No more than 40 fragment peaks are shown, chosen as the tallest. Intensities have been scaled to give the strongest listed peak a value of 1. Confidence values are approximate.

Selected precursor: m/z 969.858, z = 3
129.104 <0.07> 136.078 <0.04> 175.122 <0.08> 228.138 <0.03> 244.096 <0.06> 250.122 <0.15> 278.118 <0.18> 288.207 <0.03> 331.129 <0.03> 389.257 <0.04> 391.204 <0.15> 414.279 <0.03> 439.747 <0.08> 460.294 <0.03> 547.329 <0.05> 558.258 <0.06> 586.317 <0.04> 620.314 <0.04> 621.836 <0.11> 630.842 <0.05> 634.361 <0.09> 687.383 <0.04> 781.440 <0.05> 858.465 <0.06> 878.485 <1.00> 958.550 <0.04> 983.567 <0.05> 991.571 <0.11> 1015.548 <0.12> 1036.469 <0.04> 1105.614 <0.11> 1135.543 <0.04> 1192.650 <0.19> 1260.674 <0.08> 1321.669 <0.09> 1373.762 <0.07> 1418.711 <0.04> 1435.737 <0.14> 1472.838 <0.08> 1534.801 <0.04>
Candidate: NYIGTAKPIGSSALVNESNLPFSSATIR, secure, 99%
Formula: C128H207N35O42
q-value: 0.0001
Source protein: Heat-inducible transcription repressor HrcA (hrcA, A0A1D2JWR9)
Location: 16-43
Species: Brochothrix thermosphacta
Measured neutral mass: 2906.552 Da
Peak annotations:
y1	175.122
y2	288.207
y3	389.257
y4	460.294
y5	547.329
y6	634.361
y8	878.485
y8++	439.747
y9	991.571
y10	1105.614
y11	1192.650
y13	1435.737
y14	1534.801
b2	278.118
b3	391.204
b6	620.314
b9	958.550
b13	1260.674
b13++	630.842
b14	1373.762
b14++	687.383
b15	1472.838
b17++	858.465
b20++	1015.548
y13-NH3	1418.711
b12-H2O++	586.317
b13-H2O++	621.836
a2	250.122
internal NL	228.138
internal NE	244.096
internal NES	331.129
immonium Y	136.078

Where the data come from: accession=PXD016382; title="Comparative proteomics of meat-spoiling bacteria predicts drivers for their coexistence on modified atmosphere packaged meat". The sample: material: bacterial cells; medium: meat simulation medium; time: exponential growth phase. Enzyme used for proteolysis: trypsin. These are HCD spectra acquired on Q Exactive HF-X.